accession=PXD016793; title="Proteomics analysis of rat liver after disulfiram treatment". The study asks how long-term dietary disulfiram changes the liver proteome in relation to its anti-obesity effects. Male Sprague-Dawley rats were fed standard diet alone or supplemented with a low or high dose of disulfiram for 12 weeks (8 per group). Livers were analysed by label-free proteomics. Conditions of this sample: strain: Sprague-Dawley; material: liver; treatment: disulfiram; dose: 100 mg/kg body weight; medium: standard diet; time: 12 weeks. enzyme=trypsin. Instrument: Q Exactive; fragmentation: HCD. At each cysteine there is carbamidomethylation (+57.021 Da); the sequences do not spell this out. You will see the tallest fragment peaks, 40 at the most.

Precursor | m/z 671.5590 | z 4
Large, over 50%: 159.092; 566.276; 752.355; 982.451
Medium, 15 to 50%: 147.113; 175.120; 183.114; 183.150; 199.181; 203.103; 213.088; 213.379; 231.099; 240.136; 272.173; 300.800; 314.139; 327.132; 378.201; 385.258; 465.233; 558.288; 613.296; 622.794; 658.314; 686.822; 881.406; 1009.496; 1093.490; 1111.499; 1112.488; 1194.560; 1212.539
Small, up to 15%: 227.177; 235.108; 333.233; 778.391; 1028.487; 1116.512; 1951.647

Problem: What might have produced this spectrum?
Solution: RIEHNQSYSEAGVTETEWTSGSSK
Est. probability: 99%
Not ruled out: none

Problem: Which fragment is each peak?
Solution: 147.113 is y1, 378.201 is y4, 465.233 is y5, 566.276 is y6, 752.355 is y7, 881.406 is y8, 982.451 is y9, 1111.499 is y10, 1212.539 is y11, 778.391 is b6, 1028.487 is b8, 622.794 is b10 2+, 658.314 is b11 2+, 686.822 is b12 2+, 1093.490 is y10-H2O, 203.103 is int TE-CO, 213.088 is int TE-H2O, 231.099 is int TE, 159.092 is W immonium

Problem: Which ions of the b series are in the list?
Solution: b6, b8, b10, b11 and b12.

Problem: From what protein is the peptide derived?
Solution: Lamina-associated polypeptide 2, isoform beta (Tmpo, Q62733), residues 215 to 238.

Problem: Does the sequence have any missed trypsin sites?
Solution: Missed cleavages: 1; C-terminal to R1.

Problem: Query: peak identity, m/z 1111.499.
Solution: The ion observed at m/z 1111.499 is y10. It represents the last 10 residues (ETEWTSGSSK), charge 1+.